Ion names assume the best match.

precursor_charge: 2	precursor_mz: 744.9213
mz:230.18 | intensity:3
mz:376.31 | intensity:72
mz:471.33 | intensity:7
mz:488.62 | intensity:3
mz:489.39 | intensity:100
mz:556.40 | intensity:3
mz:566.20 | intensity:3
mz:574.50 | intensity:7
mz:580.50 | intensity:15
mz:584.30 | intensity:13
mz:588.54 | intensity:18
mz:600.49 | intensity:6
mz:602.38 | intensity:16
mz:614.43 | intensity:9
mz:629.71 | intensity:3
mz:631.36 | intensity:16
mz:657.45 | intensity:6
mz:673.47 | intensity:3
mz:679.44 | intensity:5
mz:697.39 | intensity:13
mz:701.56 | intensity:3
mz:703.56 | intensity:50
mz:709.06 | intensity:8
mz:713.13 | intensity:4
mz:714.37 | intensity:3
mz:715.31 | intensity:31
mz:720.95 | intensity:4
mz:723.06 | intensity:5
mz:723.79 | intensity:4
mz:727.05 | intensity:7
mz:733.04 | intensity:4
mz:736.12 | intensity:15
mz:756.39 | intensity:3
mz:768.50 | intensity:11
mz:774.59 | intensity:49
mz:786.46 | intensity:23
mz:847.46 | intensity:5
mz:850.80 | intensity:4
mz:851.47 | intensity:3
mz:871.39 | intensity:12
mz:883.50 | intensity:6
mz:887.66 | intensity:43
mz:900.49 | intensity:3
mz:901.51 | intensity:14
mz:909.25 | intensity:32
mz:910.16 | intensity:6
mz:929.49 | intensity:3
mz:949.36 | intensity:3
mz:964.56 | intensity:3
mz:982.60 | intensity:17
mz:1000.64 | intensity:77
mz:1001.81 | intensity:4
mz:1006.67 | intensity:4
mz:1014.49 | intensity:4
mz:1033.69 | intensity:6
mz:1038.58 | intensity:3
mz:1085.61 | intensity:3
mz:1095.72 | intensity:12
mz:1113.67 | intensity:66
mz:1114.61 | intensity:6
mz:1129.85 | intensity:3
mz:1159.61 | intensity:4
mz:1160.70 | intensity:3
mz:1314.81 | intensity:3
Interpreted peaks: 489.39: y2; 1000.64: y7 or b9; 376.31: y1; 1113.67: b10; 703.56: y4; 774.59: y5; 887.66: y6; 715.31: b6; 786.46: b7; 588.54: y3; 982.60: b9-H2O; 602.38: b5; 736.12: precursor-H2O^2; 901.51: b8; 584.30: b5-H2O; 697.39: b6-H2O; 1095.72: b10-H2O; 768.50: b7-H2O; 471.33: b4-H2O; 883.50: b8-H2O; 1114.61: b10 iso1; 1129.85: y8
Best hit: ETEEILADVLK[TMT6plex]
P(correct): 99%
Other possibilities: n/a
Theoretical neutral mass: 1487.8286 Da | Precursor mass error: -0.4 ppm | Intensity explained: 74% | Organism: Homo sapiens | Measured neutral mass: 1487.828 Da

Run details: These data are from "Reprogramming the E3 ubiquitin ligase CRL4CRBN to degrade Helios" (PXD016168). Origin (species): Homo sapiens. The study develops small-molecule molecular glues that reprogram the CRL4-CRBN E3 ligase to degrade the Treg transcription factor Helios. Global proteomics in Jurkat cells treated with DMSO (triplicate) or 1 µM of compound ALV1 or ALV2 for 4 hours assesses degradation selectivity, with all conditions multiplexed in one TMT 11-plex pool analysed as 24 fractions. Conditions of this sample: run type: fraction series; strain: Jurkat; material: cells; health: T-cell acute lymphoblastic leukemia cell line; time: 4 hours; tmt channels: vehicle (DMSO) x3, ALV1 1 µM, ALV2 1 µM; fraction: 18. Digest: trypsin. Note that the data were acquired on Orbitrap Fusion Lumos with CID fragmentation. Expect fragment mass errors of up to 0.5 m/z.